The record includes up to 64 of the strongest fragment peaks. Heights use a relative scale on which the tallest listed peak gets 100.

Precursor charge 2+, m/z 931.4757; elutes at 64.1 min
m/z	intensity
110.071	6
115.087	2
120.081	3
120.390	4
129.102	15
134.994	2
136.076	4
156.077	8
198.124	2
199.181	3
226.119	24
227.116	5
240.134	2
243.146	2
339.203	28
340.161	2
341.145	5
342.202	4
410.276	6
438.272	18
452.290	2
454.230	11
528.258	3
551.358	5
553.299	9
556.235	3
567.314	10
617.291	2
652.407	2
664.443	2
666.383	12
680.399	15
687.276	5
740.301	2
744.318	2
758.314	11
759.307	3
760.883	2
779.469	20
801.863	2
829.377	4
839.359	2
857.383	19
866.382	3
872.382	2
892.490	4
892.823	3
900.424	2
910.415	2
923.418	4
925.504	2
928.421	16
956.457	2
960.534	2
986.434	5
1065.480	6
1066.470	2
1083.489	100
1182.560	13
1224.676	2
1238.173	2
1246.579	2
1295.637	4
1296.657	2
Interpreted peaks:
- y1 +H, 156.077
- y2 +A, 227.116
- y5 +MAV, 528.258
- y9, 872.382
- y11 +GG, 986.434
- y12 +P, 1083.489
- y13 +V, 1182.560
- y14 +L, 1295.637
- y16^2 +PQ, 760.883
- b3 +LLD, 342.202
- b5 +PQ, 567.314
- b6 +L, 680.399
- b7 +V, 779.469
- y12-H2O, 1065.480
- a2, 199.181
- a6, 652.407
- int. PQ-CO, 198.124
- int. PQ, 226.119
- int. PQL, 339.203
- int. PGGGA, 340.161
- int. DPQ, 341.145
- int. PQLV, 438.272
- int. LDPQ, 454.230
- immonium H, 110.071
Top candidate: LLDPQLVPGGGASEMAVAH
Certainty: 99%
Modifications: none
Molecular formula: C81H132N22O26S
Monoisotopic mass: 1860.9404 Da
Intensity explained: 63%
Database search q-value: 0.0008
Protein: T-complex protein 1 subunit gamma (CCT3, P49368)
Position in protein: 402-420
Organism: Homo sapiens
Precursor neutral mass: 1860.937 Da

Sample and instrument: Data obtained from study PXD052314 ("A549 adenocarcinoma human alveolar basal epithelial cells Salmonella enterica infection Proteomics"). The study's record names Escherichia coli and Homo sapiens. Recorded for this sample: strain: A549; material: cells. The peptides were not produced by a protease digestion step. Setup: Orbitrap Exploris 480, HCD.